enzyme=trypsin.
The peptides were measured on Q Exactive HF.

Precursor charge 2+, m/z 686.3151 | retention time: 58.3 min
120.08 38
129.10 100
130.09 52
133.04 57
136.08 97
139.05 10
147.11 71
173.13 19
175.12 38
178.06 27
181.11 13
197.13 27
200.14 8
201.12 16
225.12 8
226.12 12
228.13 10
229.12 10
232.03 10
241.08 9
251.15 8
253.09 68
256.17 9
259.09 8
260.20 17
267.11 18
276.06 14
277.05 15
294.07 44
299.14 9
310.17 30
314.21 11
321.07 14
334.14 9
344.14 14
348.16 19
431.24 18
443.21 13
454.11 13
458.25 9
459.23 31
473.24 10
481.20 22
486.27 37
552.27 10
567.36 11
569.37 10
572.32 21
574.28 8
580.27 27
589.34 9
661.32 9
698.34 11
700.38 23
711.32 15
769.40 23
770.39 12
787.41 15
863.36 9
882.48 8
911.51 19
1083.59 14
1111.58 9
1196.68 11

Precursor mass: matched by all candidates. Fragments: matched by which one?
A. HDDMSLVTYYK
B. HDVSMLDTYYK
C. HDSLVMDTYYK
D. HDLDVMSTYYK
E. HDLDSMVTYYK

Option D: HDLDVMSTYYK. Count the b and y ions that match: 5 for A, 5 for B, 6 for C, 9 for D and 6 for E.

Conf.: confident
What each peak is:
147.11  y1
310.17  y2
473.24  y3
574.28  y4
661.32  y5
253.09  b2
481.20  b4
580.27  b5
711.32  b6
129.10  y1-H2O
130.09  y1-NH3
348.16  b3-H2O
552.27  a5
344.14  internal DLD
443.21  internal DLDV
136.08  Imm-Y